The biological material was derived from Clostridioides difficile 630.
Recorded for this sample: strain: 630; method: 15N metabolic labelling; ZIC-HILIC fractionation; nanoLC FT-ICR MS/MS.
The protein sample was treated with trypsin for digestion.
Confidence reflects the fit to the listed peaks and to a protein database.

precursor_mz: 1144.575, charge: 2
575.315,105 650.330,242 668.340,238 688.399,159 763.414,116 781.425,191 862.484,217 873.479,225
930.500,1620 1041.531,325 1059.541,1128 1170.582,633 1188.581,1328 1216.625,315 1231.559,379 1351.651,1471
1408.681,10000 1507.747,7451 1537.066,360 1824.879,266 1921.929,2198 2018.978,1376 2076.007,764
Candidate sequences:
- LVGPPPGYVGYEEGGQLTEAVR - 90%
Formula: C103H158N26O33
Calculated monoisotopic mass: 2287.1485 Da
Share of listed intensity explained: 95%
Bonds covered: 13 of 21
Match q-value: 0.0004
Protein's organism: Clostridioides difficile
Order taken from the database: L1-V2, P6-Y8, G15-Q16, T18-R22
Peaks accounted for: 575.315 (y5), 688.399 (y6), 763.414 (b8-H2O), 781.425 (b8), 862.484 (b9-H2O), 873.479 (y8), 930.500 (y9), 1041.531 (y10-H2O), 1059.541 (y10), 1170.582 (y11-H2O), 1188.581 (y11), 1351.651 (y12), 1408.681 (y13), 1507.747 (y14), 1824.879 (y17), 1921.929 (y18), 2018.978 (y19), 2076.007 (y20)